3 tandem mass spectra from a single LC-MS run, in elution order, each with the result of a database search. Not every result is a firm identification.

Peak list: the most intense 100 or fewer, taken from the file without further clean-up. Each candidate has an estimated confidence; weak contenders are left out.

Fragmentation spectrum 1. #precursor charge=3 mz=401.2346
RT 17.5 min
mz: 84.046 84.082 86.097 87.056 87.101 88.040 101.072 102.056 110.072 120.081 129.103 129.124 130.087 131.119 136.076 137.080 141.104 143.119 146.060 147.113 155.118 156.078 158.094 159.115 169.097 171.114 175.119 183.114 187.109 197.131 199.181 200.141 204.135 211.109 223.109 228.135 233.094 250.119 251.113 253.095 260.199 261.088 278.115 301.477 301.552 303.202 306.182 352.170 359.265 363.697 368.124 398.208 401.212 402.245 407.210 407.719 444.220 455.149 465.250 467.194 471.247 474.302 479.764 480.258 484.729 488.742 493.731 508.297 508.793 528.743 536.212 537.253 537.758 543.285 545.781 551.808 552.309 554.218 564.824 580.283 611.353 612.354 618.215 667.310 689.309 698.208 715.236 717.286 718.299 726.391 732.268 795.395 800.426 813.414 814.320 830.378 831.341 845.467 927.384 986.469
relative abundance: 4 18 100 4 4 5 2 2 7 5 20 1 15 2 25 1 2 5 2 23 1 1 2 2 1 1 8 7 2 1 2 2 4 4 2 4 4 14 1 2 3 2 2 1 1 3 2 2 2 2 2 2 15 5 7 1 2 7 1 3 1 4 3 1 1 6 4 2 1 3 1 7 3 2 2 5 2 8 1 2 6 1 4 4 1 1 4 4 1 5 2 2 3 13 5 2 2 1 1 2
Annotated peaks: 86.097 is L/I immonium; 147.113 is y1; 129.103 is y1-H2O; 84.082 is K-NH3 immonium; 130.087 is y1-NH3; 88.040 is D immonium; 551.808 is y11^2+; 84.046 is E-H2O immonium; 228.135 is internal GLG; 87.101 is L/I immonium iso1; 204.135 is y2; 303.202 is y3; 102.056 is E immonium; 187.109 is b2; 552.309 is y11^2+ iso1; 159.115 is a2; 508.297 is y10^2+; 543.285 is b6; 169.097 is b2-H2O; 845.467 is y8
Proposed sequence: VSGLGEK(+14.02)VDVGK, medium / VSGLGE(+14.02)KVDVGK, very low / VSGLGEKVD(+14.02)VGK, very low
From protein: Filamin-A (FLNA, P21333) | Position in protein: 976-987

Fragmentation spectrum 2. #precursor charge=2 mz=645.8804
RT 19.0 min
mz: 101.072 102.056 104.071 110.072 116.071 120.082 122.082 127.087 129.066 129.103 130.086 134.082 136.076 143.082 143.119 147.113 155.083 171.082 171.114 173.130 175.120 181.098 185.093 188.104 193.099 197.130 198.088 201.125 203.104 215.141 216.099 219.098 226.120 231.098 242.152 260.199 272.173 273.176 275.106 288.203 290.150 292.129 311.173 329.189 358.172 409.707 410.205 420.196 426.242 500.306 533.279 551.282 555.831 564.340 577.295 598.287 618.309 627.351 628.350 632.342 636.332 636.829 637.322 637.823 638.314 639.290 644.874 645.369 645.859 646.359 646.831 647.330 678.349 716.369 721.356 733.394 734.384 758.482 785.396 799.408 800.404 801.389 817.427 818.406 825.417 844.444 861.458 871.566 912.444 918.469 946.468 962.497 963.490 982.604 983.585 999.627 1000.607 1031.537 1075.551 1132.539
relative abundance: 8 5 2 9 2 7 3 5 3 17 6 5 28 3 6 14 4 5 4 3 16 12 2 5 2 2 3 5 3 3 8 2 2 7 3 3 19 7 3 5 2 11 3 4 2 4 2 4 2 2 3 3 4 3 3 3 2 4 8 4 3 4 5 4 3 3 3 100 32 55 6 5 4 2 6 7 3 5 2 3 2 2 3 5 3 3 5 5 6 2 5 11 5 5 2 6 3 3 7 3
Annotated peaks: 136.076 is Y immonium; 129.103 is y1-H2O; 147.113 is y1; 292.129 is b2; 101.072 is Q immonium; 628.350 is b5-H2O; 130.086 is y1-NH3; 999.627 is y8; 871.566 is y7; 982.604 is y8-NH3; 758.482 is y6; 102.056 is E immonium; 420.196 is b3; 555.831 is y9-NH3^2+; 1031.537 is b8; 564.340 is y9^2+; 260.199 is y2; 533.279 is b4; 275.106 is b2-NH3; 500.306 is y8^2+
Proposed sequence: YQQLIK(+14.02)ENLK, medium / YQQLIKE(+14.02)NLK, very low
From protein: Methylmalonate-semialdehyde/malonate-semialdehyde dehydrogenase [acylating], mitochondrial (ALDH6A1, Q02252) | Position in protein: 108-117

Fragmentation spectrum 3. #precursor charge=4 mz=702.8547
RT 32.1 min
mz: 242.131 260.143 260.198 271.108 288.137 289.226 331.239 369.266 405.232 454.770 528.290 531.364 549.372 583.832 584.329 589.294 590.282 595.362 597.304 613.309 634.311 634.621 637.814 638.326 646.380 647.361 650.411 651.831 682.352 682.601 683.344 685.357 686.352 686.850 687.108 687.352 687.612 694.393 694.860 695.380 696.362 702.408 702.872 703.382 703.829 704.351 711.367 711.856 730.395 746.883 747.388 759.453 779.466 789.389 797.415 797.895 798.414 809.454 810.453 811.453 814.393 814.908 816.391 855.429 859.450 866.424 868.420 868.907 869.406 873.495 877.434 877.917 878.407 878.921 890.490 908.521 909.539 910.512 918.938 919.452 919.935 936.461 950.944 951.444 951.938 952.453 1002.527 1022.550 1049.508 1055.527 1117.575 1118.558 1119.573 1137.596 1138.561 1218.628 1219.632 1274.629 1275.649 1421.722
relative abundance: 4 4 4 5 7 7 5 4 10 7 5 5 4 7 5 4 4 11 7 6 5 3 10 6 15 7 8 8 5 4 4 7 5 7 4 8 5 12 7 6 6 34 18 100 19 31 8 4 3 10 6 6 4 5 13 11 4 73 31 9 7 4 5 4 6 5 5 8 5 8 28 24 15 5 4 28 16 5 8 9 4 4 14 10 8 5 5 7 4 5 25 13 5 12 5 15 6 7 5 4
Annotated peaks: 809.454 is b7; 810.453 is b7 iso1; 908.521 is b8; 877.434 is y14^2+; 950.944 is b16^2+; 797.415 is y13^2+; 1137.596 is y9; 595.362 is b5; 746.883 is y12^2+; 405.232 is b7^2+; 637.814 is y10^2+; 951.444 is b16^2+ iso1; 811.453 is b7 iso2; 951.938 is b16^2+ iso2; 650.411 is y5; 868.907 is y14-NH3^2+; 711.367 is y11^2+; 686.850 is precursor-CH4SO^4+; 289.226 is y2; 1274.629 is y10; 454.770 is b8^2+; 1022.550 is y8; 747.388 is y12^2+ iso1; 528.290 is b9^2+; 868.420 is y14-H2O^2+; 634.311 is b16^3+; 869.406 is y14-NH3^2+ iso1; 369.266 is b3; 779.466 is y6; 549.372 is y4; 890.490 is y7-H2O; 1421.722 is y11
Proposed sequence: LVRPEVDVM(+15.99)C(+57.02)TAFHDNEETFLK(+14.02)K, medium / LVRPEVDVM(+15.99)C(+57.02)TAFHDNEETFLKK(+14.02), very low
From protein: Albumin (ALB, P02768) | Position in protein: 139-161

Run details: Sample origin: Homo sapiens. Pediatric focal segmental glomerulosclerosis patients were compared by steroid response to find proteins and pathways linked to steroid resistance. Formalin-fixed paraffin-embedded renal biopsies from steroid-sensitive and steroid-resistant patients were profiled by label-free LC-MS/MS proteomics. FFPE sections deparaffinized (xylene, ethanol series), lysed/reduced/alkylated at 99°C, trypsin digested, C18 desalted; EASY-nLC 1200 C18 75 min gradient on Q Exactive HF-X, DDA, HCD. Sample details: material: kidney biopsy, formalin-fixed paraffin-embedded; clinical group: focal segmental glomerulosclerosis (children). The proteins were cleaved with trypsin. Fragmentation: HCD.